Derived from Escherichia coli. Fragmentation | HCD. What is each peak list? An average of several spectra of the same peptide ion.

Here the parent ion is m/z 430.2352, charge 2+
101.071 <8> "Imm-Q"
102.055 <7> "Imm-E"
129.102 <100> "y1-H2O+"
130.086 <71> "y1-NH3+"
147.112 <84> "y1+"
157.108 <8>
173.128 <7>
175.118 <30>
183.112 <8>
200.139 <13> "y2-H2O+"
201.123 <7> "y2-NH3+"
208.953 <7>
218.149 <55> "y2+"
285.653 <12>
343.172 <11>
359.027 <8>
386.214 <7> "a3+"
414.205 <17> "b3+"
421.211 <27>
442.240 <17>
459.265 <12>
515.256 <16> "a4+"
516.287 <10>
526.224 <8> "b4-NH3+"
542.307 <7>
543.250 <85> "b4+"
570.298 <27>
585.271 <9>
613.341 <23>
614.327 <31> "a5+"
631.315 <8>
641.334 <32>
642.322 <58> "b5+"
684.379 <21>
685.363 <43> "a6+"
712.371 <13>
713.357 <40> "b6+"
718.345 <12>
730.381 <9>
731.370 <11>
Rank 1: RQEEVAK 98%
Matched intensity: 66%
Protein match: ECA polysaccharide chain length modulation protein (wzzE, P0AG00)
Taxon: Escherichia coli